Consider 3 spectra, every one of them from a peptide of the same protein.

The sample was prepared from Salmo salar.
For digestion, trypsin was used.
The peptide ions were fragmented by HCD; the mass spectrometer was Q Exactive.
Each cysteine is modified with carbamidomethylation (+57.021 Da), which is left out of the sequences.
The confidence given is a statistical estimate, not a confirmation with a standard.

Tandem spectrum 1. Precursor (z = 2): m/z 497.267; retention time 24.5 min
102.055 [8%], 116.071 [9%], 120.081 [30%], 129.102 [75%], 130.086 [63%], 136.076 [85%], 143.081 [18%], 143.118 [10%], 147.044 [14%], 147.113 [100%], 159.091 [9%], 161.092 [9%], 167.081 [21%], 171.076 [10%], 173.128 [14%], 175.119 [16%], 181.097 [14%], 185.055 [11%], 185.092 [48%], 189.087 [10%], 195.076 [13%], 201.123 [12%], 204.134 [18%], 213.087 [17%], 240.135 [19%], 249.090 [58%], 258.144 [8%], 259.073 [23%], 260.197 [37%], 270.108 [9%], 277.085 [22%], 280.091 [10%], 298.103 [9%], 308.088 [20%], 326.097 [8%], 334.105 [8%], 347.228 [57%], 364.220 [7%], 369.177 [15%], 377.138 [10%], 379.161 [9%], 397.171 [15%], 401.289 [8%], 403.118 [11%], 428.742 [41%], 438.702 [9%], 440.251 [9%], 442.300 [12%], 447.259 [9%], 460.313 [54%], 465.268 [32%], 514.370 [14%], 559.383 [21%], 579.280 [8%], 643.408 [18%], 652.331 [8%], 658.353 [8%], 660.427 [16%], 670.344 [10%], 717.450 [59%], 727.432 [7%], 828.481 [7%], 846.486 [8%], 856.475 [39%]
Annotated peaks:
* 102.06 = E immonium
* 129.10 = y1-H2O+
* 130.09 = y1-NH3+
* 147.11 = y1+
* 173.13 = TV-CO internal
* 201.12 = TV internal
* 213.09 = b2-CH4SO+
* 240.14 = GTV-H2O internal
* 249.09 = a2+
* 258.14 = GTV internal
* 259.07 = b2-H2O+
* 260.20 = y2+
* 270.11 = b3-CH4SO+
* 277.09 = b2+
* 334.11 = b3+
* 347.23 = y3+
* 442.30 = y4-H2O+
* 460.31 = y4+
* 465.27 = precursor-CH4SO++
* 559.38 = y5+
* 643.41 = y6-NH3+
* 660.43 = y6+
* 670.34 = b7-CH4SO+
* 717.45 = y7+
* 828.48 = y8-H2O+
* 846.49 = y8+
Proposed sequence: M[Oxidation]EGTVLSLK
Posterior probability: 99%

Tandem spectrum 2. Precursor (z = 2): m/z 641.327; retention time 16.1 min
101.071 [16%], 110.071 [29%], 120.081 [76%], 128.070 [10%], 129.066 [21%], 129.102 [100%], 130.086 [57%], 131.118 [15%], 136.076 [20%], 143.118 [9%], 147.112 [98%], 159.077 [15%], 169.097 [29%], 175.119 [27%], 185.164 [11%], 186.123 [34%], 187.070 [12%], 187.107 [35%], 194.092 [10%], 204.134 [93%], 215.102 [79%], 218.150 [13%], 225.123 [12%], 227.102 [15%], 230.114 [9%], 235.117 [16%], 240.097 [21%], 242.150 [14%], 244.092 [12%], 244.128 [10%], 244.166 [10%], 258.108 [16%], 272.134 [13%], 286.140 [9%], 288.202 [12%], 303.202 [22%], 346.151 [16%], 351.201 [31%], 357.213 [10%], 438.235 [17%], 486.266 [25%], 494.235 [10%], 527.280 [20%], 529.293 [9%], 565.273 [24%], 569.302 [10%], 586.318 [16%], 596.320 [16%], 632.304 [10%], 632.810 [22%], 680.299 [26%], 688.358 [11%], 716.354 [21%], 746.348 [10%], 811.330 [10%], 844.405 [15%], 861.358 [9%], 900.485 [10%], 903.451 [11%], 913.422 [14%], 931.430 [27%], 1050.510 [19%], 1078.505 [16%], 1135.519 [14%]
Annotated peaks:
* 101.07 = Q immonium
* 120.08 = F immonium
* 129.10 = y1-H2O+
* 130.09 = y1-NH3+
* 147.11 = y1+
* 186.12 = y2-H2O+
* 187.11 = y2-NH3+
* 204.13 = y2+
* 230.11 = EQ-CO internal
* 240.10 = EQ-H2O internal
* 258.11 = EQ internal
* 272.13 = b2+
* 351.20 = y3+
* 438.24 = y4+
* 486.27 = b4+
* 569.30 = b5-H2O+
* 632.81 = precursor-NH3++
* 688.36 = a6+
* 716.35 = b6+
* 844.41 = b7+
* 903.45 = a8+
* 913.42 = b8-H2O+
* 931.43 = b8+
* 1050.51 = a9+
* 1078.51 = b9+
* 1135.52 = b10+
Proposed sequence: RDTITEQSFGK
Posterior probability: 99%

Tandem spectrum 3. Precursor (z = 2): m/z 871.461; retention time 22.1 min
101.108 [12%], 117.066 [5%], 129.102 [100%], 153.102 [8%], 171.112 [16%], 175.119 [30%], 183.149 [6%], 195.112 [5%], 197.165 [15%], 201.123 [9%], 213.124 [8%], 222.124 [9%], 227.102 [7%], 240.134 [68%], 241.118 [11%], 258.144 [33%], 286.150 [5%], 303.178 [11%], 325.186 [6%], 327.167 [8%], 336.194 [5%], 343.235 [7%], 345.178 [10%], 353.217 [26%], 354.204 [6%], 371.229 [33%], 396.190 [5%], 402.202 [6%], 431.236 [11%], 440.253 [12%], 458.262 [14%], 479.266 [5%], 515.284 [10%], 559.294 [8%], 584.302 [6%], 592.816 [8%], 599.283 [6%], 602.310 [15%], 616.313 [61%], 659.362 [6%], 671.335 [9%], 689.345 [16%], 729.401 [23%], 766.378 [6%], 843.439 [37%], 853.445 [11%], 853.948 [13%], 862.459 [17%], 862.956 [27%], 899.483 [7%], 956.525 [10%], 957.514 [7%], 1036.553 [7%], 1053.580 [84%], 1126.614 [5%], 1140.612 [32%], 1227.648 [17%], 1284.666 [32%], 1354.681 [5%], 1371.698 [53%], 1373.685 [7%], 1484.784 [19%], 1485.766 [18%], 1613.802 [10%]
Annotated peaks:
* 101.11 = a1+
* 171.11 = LG internal
* 175.12 = y1+
* 201.12 = IS internal
* 240.13 = b2-H2O+
* 241.12 = b2-NH3+
* 258.14 = b2+
* 286.15 = y2-NH3+
* 303.18 = y2+
* 325.19 = PIN internal
* 343.24 = a3+
* 345.18 = ISGS internal
* 353.22 = b3-H2O+
* 354.20 = b3-NH3+
* 371.23 = b3+
* 431.24 = y3+
* 440.25 = b4-H2O+
* 458.26 = b4+
* 515.28 = b5+
* 559.29 = y4+
* 584.30 = b6-H2O+
* 599.28 = y5-NH3+
* 602.31 = b6+
* 616.31 = y5+
* 671.34 = b7-H2O+
* 689.35 = b7+
* 729.40 = y6+
* 843.44 = y7+
* 862.46 = precursor-H2O++
* 862.96 = precursor-NH3++
* 899.48 = b9+
* 956.53 = y8+
* 1036.55 = y9-NH3+
* 1053.58 = y9+
* 1126.61 = b11+
* 1140.61 = y10+
* 1227.65 = y11+
* 1284.67 = y12+
* 1354.68 = y13-NH3+
* 1371.70 = y13+
* 1484.78 = y14+
Proposed sequence: KEISGSSPINLGQQQR
Posterior probability: 99%

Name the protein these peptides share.
Sex hormone-binding globulin (shbg, A0A1S3N6W1).

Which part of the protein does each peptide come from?
KEISGSSPINLGQQQR (34-49), MEGTVLSLK (260-268), RDTITEQSFGK (295-305).

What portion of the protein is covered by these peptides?
Sequence coverage: 36/397 residues, 9%.